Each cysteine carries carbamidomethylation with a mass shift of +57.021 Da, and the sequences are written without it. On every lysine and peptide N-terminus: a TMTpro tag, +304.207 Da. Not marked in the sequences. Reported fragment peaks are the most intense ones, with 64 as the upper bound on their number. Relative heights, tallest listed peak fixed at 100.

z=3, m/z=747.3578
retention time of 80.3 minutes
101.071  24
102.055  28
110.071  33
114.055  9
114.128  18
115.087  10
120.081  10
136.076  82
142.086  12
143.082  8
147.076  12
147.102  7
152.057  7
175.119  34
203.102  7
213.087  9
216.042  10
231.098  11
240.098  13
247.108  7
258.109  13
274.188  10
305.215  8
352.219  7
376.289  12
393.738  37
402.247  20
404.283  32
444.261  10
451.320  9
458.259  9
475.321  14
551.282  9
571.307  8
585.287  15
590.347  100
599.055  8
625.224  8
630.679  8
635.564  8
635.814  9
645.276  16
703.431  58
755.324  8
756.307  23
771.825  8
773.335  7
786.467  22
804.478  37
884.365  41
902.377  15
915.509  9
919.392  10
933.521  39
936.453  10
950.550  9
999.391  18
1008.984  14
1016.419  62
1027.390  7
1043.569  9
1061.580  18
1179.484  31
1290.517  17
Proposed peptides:
1. VADLTEQYNEQY(+79.97)GAVR: 99%
Modifications: phosphorylation on Y12
Monoisotopic mass: 2239.0483 Da
Bond coverage: 14 of 15
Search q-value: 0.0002
Precursor neutral mass: 2239.052 Da
Peaks accounted for: {"immonium Q": 101.071, "immonium E": 102.055, "immonium Y": 136.076, "y1": 175.119, "TE-CO internal": 203.102, "TE-H2O internal": 213.087, "immonium Y(ph)": 216.042, "TE internal": 231.098, "EQ-H2O internal": 240.098, "EQ internal": 258.109, "y2": 274.188, "cleaved tag": 305.215, "a1": 376.289, "y4": 402.247, "b1": 404.283, "b2": 475.321, "b3": 590.347, "y5": 645.276, "b4": 703.431, "y6-NH3": 756.307, "y6": 773.335, "b5-H2O": 786.467, "b5": 804.478, "y7-H2O": 884.365, "y7": 902.377, "b6-H2O": 915.509, "b6": 933.521, "y8-NH3": 999.391, "y8": 1016.419, "b7-H2O": 1043.569, "b7": 1061.580, "y9": 1179.484, "y10-NH3": 1290.517}

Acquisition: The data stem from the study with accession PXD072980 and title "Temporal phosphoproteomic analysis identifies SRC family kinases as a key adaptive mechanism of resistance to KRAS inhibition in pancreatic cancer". The biological material was derived from Homo sapiens. Experimental condition: material: pancreatic cancer cells. Digestion: trypsin. Instrument used: Orbitrap Exploris 480. Fragmentation used: HCD.